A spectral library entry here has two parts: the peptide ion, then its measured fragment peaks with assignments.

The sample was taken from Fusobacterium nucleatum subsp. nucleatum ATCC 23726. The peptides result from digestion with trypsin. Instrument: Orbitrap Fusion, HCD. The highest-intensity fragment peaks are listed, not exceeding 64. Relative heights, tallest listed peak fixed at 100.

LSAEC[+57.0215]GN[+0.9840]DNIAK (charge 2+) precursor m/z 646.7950
129.102 <34.6> [y1-H2O]
130.086 <9.8> [y1-NH3]
131.082 <6.4>
133.043 <6.5> [Imm-C(cam)]
143.118 <7.6>
147.113 <31.7> [y1]
159.076 <8.8>
173.092 <9.7>
173.129 <15.2> [a2]
173.451 <9.4>
175.119 <23.9>
183.113 <25.4> [b2-H2O]
185.129 <7.4>
200.140 <10.8> [y2-H2O]
201.087 <7.5>
201.124 <32.0> [b2]
204.134 <7.7>
213.160 <6.6>
215.139 <8.5>
218.150 <15.7> [y2]
228.135 <7.6>
229.119 <28.0>
230.150 <18.0>
243.134 <9.6>
248.161 <91.5>
254.150 <23.5> [b3-H2O]
260.197 <14.9>
261.156 <9.1>
272.161 <21.4> [b3]
278.154 <6.8>
284.172 <8.9>
286.140 <100.0>
288.204 <22.7>
312.156 <11.6>
317.219 <10.1>
330.167 <9.8>
361.245 <10.3>
368.230 <15.3>
370.209 <7.3>
371.230 <19.6>
385.209 <10.3>
386.212 <15.1>
387.188 <18.2>
392.197 <7.6>
399.224 <15.4>
402.200 <8.1>
418.267 <37.4>
433.250 <7.7>
445.278 <8.4> [y4]
463.234 <9.9>
482.263 <6.8>
500.272 <17.1>
515.283 <8.2>
531.351 <25.6>
560.305 <9.6> [y5]
562.157 <6.6>
628.323 <6.4>
628.367 <12.1>
629.330 <16.4>
732.354 <28.0> [y7]
892.385 <26.0> [y8]
1021.428 <8.6> [y9]
1092.463 <9.2> [y10]
1179.493 <7.3> [y11]
Chance of being right: 95%

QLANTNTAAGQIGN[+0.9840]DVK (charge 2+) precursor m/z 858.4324
147.113 <40.7> [y1]
173.456 <17.0>
175.119 <22.7>
186.088 <23.0>
196.145 <17.5>
197.129 <38.3>
214.119 <29.5>
214.155 <54.6> [a2]
216.098 <14.7>
224.140 <14.6> [b2-H2O]
226.119 <12.5> [int TAA-H2O]
242.151 <31.3> [b2]
244.130 <14.7> [int TAA]
246.182 <48.4> [y2]
258.145 <18.4>
261.156 <76.3>
286.140 <42.3> [int IGN[+0.9840]]
296.161 <22.0> [b3-NH3]
299.172 <13.1> [int LAN]
313.188 <49.2> [b3]
314.172 <17.2>
333.177 <11.2>
361.209 <27.4> [y3]
371.193 <11.4>
374.241 <59.5>
387.188 <11.1>
397.173 <11.0>
401.168 <12.8> [int IGN[+0.9840]D]
415.184 <42.8>
417.247 <14.1>
420.210 <17.1>
445.278 <62.0>
458.226 <28.2> [y4-H2O]
468.211 <25.6>
476.237 <29.2> [y4]
483.247 <13.8>
486.221 <100.0>
511.253 <15.5> [b5-NH3]
533.258 <69.7> [y5]
553.300 <11.3>
554.285 <13.2>
571.310 <24.3>
574.321 <24.8>
599.305 <27.3>
646.342 <35.4> [y6]
696.443 <16.4>
708.334 <11.6>
744.427 <28.9>
752.915 <11.3>
759.402 <13.6>
806.938 <11.2>
831.423 <43.8> [y8]
841.464 <18.5>
842.428 <27.3>
902.460 <40.4> [y9]
928.449 <11.4>
973.497 <29.7> [y10]
1022.503 <11.5>
1052.514 <10.9> [b11-H2O]
1074.545 <17.5> [y11]
1096.638 <17.2>
1188.587 <13.5> [y12]
1289.636 <11.2> [y13]
1474.711 <12.8> [y15]
Chance of being right: 99%

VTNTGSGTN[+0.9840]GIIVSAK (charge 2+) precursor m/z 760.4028
128.107 <4.0>
129.103 <6.4> [y1-H2O]
130.087 <3.0> [y1-NH3]
147.113 <8.5> [y1]
157.134 <3.6>
158.093 <8.5>
171.077 <3.3>
173.129 <10.2> [a2]
173.453 <3.6>
175.119 <49.0>
183.113 <6.0> [b2-H2O]
185.129 <4.6>
187.072 <3.9>
187.145 <19.8>
188.103 <7.4>
198.088 <4.1>
201.124 <9.2> [b2]
215.140 <15.6>
216.098 <15.6>
218.150 <6.5> [y2]
258.109 <11.8>
271.177 <13.4>
286.177 <3.9>
288.204 <4.7>
297.157 <5.5> [b3-H2O]
299.136 <2.8> [int TNT-H2O]
300.156 <4.8>
305.183 <25.2> [y3]
317.147 <3.5> [int TNT]
324.204 <3.3>
325.188 <2.6>
341.147 <3.7>
342.215 <9.8>
343.198 <3.0>
359.158 <3.4>
359.241 <100.0>
371.194 <7.5>
383.194 <5.3>
399.225 <2.7> [int N[+0.9840]GII]
401.204 <12.6>
404.252 <19.5> [y4]
416.216 <3.5> [b4]
444.247 <3.8>
454.231 <15.1>
457.242 <7.7>
472.242 <12.4>
474.269 <5.4>
517.336 <13.3> [y5]
528.280 <8.7>
545.306 <2.8>
567.316 <4.9>
585.324 <3.5>
687.442 <15.8> [y7]
715.413 <32.7>
725.393 <4.0>
741.428 <8.3>
742.418 <11.6>
802.470 <16.4> [y8]
903.518 <6.1> [y9]
960.540 <11.6> [y10]
1047.572 <10.2> [y11]
1086.581 <3.9> [y12-H2O]
1104.594 <14.9> [y12]
1205.643 <5.5> [y13]
Chance of being right: 99%

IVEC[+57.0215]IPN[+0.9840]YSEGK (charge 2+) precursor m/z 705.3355
129.066 <4.0>
129.102 <11.9> [y1-H2O]
147.113 <13.3> [y1]
185.165 <51.3> [a2]
186.088 <20.1>
199.181 <8.4>
200.140 <6.5>
204.135 <10.2> [y2]
213.087 <5.1> [int PN[+0.9840]]
213.160 <30.7> [b2]
218.150 <9.7>
227.176 <10.6>
228.135 <5.4>
229.119 <5.7> [int VE]
234.124 <8.5>
246.128 <6.9>
251.103 <4.0> [int YS]
260.197 <10.4>
261.160 <4.8>
262.119 <10.4>
271.177 <5.4>
272.071 <8.0> [int EC[+57.0215]-H2O]
290.081 <17.8> [int EC[+57.0215]]
298.140 <5.9>
299.172 <31.8>
312.156 <6.6>
315.167 <4.6> [y3-H2O]
333.156 <11.6>
333.178 <4.4> [y3]
341.219 <34.9>
342.203 <7.7> [b3]
348.156 <4.7>
365.219 <18.6>
375.204 <7.6>
376.151 <6.8> [int PN[+0.9840]Y]
389.150 <8.0> [int VEC[+57.0215]]
401.219 <6.8>
403.165 <4.5> [int EC[+57.0215]I]
407.266 <10.3>
411.225 <12.8>
418.246 <6.7>
420.210 <18.4> [y4]
429.214 <5.2>
446.241 <19.4>
460.293 <10.8>
462.236 <6.1>
479.262 <21.5>
488.288 <7.8>
502.234 <5.7> [b4]
514.303 <5.4>
520.350 <4.2>
531.330 <4.7>
559.325 <5.7>
574.216 <4.1>
583.274 <33.3> [y5]
592.226 <10.3> [int PN[+0.9840]YSE]
592.347 <6.1>
652.295 <4.9>
667.258 <11.6>
698.301 <16.6> [y6]
777.343 <16.0> [y7-H2O]
795.354 <100.0> [y7]
908.437 <4.6> [y8]
1197.511 <4.3> [y10]
Chance of being right: 99%

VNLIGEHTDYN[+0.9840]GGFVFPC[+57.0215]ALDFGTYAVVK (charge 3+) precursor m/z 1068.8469
171.113 <12.6> [int IG]
173.454 <82.9>
175.119 <14.0>
201.124 <16.6> [int LD-CO]
207.113 <15.9> [int YA-CO]
211.144 <23.6>
214.119 <50.7> [b2]
219.150 <15.6> [int FV-CO]
227.103 <14.5>
228.135 <13.3> [int NL]
229.118 <22.5> [int LD]
230.096 <28.9> [int PC[+57.0215]-CO]
235.108 <34.2> [int YA]
238.119 <16.8>
246.181 <26.3> [y2]
247.144 <12.9> [int FV]
253.094 <16.4>
258.091 <63.9> [int PC[+57.0215]]
318.182 <13.1>
327.203 <32.1> [b3]
329.128 <55.0> [int PC[+57.0215]A]
334.176 <25.5> [int YAV]
336.121 <14.5> [int YN[+0.9840]G]
345.251 <14.7> [y3]
416.288 <16.3> [y4]
442.212 <31.2> [int PC[+57.0215]AL]
540.206 <12.5>
557.240 <55.8> [int PC[+57.0215]ALD]
579.352 <15.4> [y5]
661.321 <30.9>
686.307 <13.0> [b13^2]
704.308 <13.0> [int PC[+57.0215]ALDF]
720.865 <32.2> [y13^2]
721.366 <36.5> [y13^2 iso1]
732.358 <13.2>
737.421 <42.9> [y7]
763.412 <19.0> [b7]
793.430 <42.0>
844.369 <20.3>
864.461 <13.3> [b8]
884.489 <51.5> [y8]
906.512 <14.6>
932.339 <18.1>
979.483 <28.8> [b9]
999.517 <62.0> [y9]
1051.412 <14.4>
1096.472 <16.3>
1112.602 <35.0> [y10]
1142.548 <36.0> [b10]
1183.637 <43.2> [y11]
1195.549 <20.4>
1257.575 <22.9> [b11]
1294.614 <12.5>
1343.659 <27.0> [y12]
1353.626 <13.4>
1371.620 <56.6> [b13]
1440.719 <100.0> [y13]
1490.696 <18.1> [a14]
1518.691 <53.6> [b14]
1587.792 <18.9> [y14]
1589.775 <13.2>
1617.758 <26.1> [b15]
1708.785 <25.1>
1764.829 <15.7> [b16]
Chance of being right: 98%